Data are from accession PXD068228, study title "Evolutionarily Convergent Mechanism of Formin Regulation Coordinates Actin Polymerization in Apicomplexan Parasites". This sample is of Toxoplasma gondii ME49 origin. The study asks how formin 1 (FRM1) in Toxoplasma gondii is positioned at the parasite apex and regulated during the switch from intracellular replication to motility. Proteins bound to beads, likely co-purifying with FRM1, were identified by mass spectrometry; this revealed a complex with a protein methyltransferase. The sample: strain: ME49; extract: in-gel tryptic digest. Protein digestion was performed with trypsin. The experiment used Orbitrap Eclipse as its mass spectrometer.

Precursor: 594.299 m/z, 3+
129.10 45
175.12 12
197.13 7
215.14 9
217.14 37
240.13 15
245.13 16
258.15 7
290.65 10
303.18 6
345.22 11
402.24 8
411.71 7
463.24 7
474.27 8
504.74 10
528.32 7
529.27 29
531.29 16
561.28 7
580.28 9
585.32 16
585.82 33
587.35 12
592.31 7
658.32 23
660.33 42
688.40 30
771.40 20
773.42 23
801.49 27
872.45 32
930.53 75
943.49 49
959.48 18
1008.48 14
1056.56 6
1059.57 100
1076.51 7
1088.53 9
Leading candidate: KENHALEGELEELNR
Estimated confidence: very high
Next best: none in contention
Mods: none
Formula: C74H121N23O28
Explained intensity: 26%
Bonds covered: 9 of 14
From protein: Cysteine repeat modular protein B (TGRH88_015880, A0A7J6KC99)
Residues: 7179-7193
Observed mass: 1779.875 Da
Residues whose order the peaks leave open: K1-E2, N3-A5, G8-E9, L13-N14
Annotated peaks: 175.12: y1, 240.13: b2-H2O, 258.15: b2, 290.65: b5++, 402.24: y3, 411.71: b7++, 504.74: b9++, 531.29: y4, 561.28: b10++, 580.28: b5, 592.31: y10-H2O++, 660.33: y5, 773.42: y6, 959.48: y8, 1008.48: b9, 1088.53: y9